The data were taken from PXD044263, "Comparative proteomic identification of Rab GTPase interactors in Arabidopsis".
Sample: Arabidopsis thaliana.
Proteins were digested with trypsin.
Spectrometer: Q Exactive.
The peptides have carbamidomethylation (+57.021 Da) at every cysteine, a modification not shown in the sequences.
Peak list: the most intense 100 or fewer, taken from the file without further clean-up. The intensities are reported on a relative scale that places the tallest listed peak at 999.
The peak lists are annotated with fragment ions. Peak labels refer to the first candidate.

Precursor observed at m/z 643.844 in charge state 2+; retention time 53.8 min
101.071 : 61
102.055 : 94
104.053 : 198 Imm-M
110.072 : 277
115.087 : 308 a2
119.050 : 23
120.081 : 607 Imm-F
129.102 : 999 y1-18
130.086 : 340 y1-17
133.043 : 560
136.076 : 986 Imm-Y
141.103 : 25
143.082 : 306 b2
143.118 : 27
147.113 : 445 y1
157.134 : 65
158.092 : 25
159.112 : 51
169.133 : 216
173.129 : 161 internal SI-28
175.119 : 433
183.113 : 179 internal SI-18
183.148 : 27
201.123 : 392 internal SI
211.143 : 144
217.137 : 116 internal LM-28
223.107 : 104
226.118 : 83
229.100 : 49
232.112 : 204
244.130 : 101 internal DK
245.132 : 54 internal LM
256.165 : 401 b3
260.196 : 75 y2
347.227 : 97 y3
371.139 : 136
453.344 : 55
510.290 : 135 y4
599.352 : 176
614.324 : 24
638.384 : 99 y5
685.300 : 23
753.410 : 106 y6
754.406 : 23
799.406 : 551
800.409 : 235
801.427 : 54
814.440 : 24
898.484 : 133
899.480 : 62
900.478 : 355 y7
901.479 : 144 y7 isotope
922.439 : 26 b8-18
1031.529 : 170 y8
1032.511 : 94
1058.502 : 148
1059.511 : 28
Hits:
#1 AALMFDKYSIK 99%
Share of listed intensity explained: 62%
Backbone bonds with an ion: 9 of 10
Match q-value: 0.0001
Order taken from the database: none